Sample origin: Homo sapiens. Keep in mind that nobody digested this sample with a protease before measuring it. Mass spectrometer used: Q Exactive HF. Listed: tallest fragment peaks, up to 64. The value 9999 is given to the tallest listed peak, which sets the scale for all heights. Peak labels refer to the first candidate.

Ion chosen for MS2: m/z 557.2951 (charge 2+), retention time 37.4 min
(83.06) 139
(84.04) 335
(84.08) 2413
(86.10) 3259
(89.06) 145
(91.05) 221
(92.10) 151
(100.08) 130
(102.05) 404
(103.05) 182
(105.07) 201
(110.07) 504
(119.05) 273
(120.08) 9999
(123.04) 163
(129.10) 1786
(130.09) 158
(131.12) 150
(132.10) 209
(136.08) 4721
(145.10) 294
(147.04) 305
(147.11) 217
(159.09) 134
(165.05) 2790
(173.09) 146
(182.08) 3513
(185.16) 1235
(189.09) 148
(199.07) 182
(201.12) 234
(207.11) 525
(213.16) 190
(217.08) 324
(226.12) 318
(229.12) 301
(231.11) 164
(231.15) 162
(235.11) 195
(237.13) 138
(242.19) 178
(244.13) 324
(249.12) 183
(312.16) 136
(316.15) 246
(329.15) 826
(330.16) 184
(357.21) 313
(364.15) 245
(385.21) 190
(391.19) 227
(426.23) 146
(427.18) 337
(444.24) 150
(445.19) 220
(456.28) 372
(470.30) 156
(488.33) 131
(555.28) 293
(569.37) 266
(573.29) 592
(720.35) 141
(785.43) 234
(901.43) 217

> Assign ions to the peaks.
84.04: E-18 immonium, 84.08: K-17 immonium, 86.10: L/I immonium, 102.05: E immonium, 120.08: F immonium, 136.08: Y immonium, 182.08: y1, 185.16: a2, 189.09: int SE-28, 199.07: int SE-18, 201.12: int LS, 213.16: b2, 217.08: int SE, 229.12: int DL, 242.19: int LK, 244.13: int KD, 316.15: int DLS, 329.15: y2, 357.21: int LKD, 364.15: int SEF, 444.24: int KDLS, 445.19: int DLSE, 456.28: b4, 470.30: int LKDL, 569.37: b5, 785.43: b7, 901.43: y7

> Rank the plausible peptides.
VLKDLSEFY
Certainty: almost certain

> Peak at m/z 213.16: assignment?
Peak at m/z 213.16, assigned b2: the first 2 residues (VL), charge 1+.

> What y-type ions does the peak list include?
y1, y2 and y7.